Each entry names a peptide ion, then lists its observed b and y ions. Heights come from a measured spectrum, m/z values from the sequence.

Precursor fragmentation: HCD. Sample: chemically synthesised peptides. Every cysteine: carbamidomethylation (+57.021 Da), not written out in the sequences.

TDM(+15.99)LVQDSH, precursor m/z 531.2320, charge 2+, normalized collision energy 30
m/z:156.077; height:0.500; annotation:y1
m/z:217.082; height:0.490; annotation:b2
m/z:243.109; height:0.460; annotation:y2
m/z:358.136; height:0.430; annotation:y3
m/z:364.117; height:0.830; annotation:b3
m/z:423.195; height:0.610; annotation:y7 2+
m/z:477.201; height:0.350; annotation:b4
m/z:486.194; height:0.820; annotation:y4
m/z:585.263; height:1.000; annotation:y5
m/z:698.347; height:0.850; annotation:y6
m/z:845.382; height:0.390; annotation:y7

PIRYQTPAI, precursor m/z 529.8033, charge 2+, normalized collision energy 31
m/z:132.102; height:0.300; annotation:y1
m/z:203.139; height:0.080; annotation:y2
m/z:211.144; height:0.050; annotation:b2
m/z:300.192; height:0.590; annotation:y3
m/z:329.687; height:0.080; annotation:b5 2+
m/z:367.245; height:0.060; annotation:b3
m/z:380.211; height:0.130; annotation:b6 2+
m/z:401.239; height:0.080; annotation:y4
m/z:428.737; height:0.190; annotation:b7 2+
m/z:464.256; height:0.100; annotation:b8 2+
m/z:658.367; height:0.280; annotation:b5
m/z:759.415; height:1.000; annotation:b6
m/z:848.462; height:0.050; annotation:y7
m/z:927.505; height:0.520; annotation:b8
m/z:961.547; height:0.020; annotation:y8

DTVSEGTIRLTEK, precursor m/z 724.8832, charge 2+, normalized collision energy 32
m/z:147.113; height:0.170; annotation:y1
m/z:217.082; height:0.530; annotation:b2
m/z:276.155; height:0.100; annotation:y2
m/z:316.150; height:0.140; annotation:b3
m/z:377.203; height:0.080; annotation:y3
m/z:403.182; height:0.110; annotation:b4
m/z:459.274; height:0.060; annotation:y8 2+
m/z:480.243; height:0.010; annotation:b9 2+
m/z:490.287; height:0.050; annotation:y4
m/z:523.796; height:0.060; annotation:y9 2+
m/z:532.225; height:0.020; annotation:b5
m/z:567.312; height:0.400; annotation:y10 2+
m/z:616.846; height:0.350; annotation:y11 2+
m/z:646.388; height:0.120; annotation:y5
m/z:667.370; height:0.190; annotation:y12 2+
m/z:759.472; height:0.100; annotation:y6
m/z:860.520; height:0.110; annotation:y7
m/z:917.541; height:0.670; annotation:y8
m/z:959.479; height:0.070; annotation:b9
m/z:1046.584; height:0.330; annotation:y9
m/z:1072.563; height:0.040; annotation:b10
m/z:1133.616; height:1.000; annotation:y10
m/z:1173.611; height:0.070; annotation:b11
m/z:1232.684; height:0.130; annotation:y11
m/z:1302.654; height:0.090; annotation:b12